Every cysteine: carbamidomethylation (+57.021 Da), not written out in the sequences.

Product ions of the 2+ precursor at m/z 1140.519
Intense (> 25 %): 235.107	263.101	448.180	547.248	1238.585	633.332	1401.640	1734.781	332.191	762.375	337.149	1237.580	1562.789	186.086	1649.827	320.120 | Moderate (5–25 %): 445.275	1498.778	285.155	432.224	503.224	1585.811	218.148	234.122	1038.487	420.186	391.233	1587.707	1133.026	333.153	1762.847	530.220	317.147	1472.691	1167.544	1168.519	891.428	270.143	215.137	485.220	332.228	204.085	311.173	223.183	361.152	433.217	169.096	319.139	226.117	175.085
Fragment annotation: internal GQ (186.086); y2 (218.148); a2 (235.107); b2 (263.101); internal GQV (285.155); b3 (320.120); y3 (332.191); internal FGQ (333.153); a4 (420.186); internal FGQV (432.224); y4 (445.275); b4 (448.180); b5-17 (530.220); b5 (547.248); y6 (633.332); y7 (762.375); y8 (891.428); y9 (1038.487); y11 (1237.580); y11 13C (1238.585)
Assignment: DFGQVFDAYAQFEEGMLNAK (firm)
Mods: none
Calculated monoisotopic mass: 2279.0205 Da
Share of listed intensity explained: 60%
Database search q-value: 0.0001
Order not fixed by the main ion series: D1-F2, F6-Y9, A10-Q11, G15-M16, A19-K20

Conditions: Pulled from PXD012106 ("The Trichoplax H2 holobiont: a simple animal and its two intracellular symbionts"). The sample was obtained from Trichoplax sp. H2. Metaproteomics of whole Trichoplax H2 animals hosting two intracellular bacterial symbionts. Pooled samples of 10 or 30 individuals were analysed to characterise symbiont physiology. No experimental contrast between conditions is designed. Experimental condition: material: whole animals. Protein cleavage by trypsin. The measurements used Q Exactive as the mass spectrometer and HCD for fragmentation.